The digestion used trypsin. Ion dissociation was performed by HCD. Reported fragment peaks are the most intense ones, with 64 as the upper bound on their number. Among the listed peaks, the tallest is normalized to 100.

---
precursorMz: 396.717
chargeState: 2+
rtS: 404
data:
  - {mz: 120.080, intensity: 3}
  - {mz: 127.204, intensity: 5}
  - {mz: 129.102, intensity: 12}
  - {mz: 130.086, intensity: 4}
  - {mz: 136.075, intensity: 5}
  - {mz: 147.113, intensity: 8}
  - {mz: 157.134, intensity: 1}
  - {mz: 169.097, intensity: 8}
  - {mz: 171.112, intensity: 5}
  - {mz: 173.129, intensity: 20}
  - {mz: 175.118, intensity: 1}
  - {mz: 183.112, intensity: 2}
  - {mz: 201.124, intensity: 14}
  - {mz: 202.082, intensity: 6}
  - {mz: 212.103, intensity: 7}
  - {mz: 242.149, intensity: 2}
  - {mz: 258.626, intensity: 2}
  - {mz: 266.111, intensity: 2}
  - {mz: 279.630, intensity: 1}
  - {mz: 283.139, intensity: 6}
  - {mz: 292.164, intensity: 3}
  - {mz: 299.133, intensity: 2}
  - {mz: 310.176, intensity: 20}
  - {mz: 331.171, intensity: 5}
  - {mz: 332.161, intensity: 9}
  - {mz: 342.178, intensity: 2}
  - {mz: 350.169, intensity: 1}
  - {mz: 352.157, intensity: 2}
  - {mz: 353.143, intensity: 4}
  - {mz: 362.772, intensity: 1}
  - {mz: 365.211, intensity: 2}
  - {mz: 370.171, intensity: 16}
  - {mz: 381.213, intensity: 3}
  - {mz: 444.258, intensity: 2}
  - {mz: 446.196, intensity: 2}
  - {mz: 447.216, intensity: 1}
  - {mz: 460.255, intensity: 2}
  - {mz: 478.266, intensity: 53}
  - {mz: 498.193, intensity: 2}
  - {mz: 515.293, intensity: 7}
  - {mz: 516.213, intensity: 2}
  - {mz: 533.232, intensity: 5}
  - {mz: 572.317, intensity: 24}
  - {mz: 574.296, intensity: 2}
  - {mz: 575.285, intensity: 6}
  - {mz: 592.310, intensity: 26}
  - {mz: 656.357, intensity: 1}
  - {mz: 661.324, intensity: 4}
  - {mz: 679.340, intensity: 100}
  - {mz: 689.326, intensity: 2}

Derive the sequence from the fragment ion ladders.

With m/z 396.717 and charge 2+, the precursor has a neutral mass of 791.419 Da.

y ladder as read from the C-terminus, with water plus a proton (19.018) as the base:
y1 147.113: +128.095 = K
y2 310.176: +163.063 = Y
y3 381.213: +71.037 = A
y4 478.266: +97.053 = P
y5 592.310: +114.044 = N
y6 679.340: +87.030 = S
Subtracting the last y ion from MH+: 113.09 = L/I

ISNPAYK is the matched peptide, and its calculated mass is 791.418 Da. The masses do not tell L from I, so that choice is not read from the ladders.

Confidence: 99%
Ion assignments: 147.11 y1 | 310.18 y2 | 381.21 y3 | 478.27 y4 | 592.31 y5 | 679.34 y6 | 201.12 b2 | 129.10 y1-H2O | 130.09 y1-NH3 | 292.16 y2-H2O | 460.26 y4-H2O | 575.29 y5-NH3 | 661.32 y6-H2O | 331.17 y6-H2O++ | 183.11 b2-H2O | 173.13 a2 | 169.10 PA internal | 202.08 SN internal | 212.10 NP internal | 283.14 NPA internal | 299.13 SNP internal | 332.16 PAY internal | 370.17 SNPA internal | 136.08 imm. Y